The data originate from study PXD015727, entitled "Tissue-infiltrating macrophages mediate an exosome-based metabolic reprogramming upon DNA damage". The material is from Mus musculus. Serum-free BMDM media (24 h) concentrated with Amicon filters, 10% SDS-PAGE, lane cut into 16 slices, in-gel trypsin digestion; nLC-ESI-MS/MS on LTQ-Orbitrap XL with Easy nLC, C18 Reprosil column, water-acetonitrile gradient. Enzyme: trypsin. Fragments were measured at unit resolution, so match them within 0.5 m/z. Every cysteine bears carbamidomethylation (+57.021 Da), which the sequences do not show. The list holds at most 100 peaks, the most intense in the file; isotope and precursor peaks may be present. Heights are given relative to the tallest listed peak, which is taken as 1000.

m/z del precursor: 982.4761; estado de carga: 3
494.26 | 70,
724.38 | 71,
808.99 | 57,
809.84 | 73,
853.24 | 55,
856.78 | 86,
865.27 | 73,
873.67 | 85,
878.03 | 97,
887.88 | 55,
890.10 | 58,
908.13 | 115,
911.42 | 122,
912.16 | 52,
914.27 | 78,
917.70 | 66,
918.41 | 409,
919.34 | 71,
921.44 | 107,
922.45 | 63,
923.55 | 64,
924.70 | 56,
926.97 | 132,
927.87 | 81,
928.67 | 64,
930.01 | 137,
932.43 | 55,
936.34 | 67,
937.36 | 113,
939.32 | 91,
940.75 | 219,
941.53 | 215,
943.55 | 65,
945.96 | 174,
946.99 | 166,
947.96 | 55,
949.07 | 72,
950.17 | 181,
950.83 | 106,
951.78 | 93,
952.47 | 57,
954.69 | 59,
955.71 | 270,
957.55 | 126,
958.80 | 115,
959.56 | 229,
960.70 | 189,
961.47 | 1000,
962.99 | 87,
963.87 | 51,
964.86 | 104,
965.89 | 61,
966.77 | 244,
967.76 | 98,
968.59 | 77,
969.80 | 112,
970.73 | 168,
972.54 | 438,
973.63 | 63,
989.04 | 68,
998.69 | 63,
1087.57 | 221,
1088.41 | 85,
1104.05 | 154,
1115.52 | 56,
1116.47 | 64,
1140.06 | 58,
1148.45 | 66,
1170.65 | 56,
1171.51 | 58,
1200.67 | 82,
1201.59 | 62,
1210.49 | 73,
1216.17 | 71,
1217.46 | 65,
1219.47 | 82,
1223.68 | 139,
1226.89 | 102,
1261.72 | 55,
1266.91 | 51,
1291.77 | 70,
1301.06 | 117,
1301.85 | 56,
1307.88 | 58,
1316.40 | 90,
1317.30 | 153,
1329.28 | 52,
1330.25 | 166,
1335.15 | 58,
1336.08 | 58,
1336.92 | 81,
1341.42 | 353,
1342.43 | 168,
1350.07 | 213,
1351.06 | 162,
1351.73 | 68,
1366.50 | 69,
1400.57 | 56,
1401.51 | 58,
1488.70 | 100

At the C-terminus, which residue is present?
Lysine, symbol K.

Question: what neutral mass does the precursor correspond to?
Multiplying (m/z − 1.00728) by 3 gives a neutral mass of 2944.406 Da.

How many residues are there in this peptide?
Length: 25 residues.

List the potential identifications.
TLVWSEKEQVEKSANEFSETESM(ox)LK
Reliability: almost certain

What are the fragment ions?
y4 494.26, y6 724.38, y9 1087.57, y13 1488.70, y15++ 873.67, y21++ 1223.68, y23+++ 911.42, b10 1200.67, b16++ 930.01, b21++ 1226.89, y9 isotope 1088.41, b10 isotope 1201.59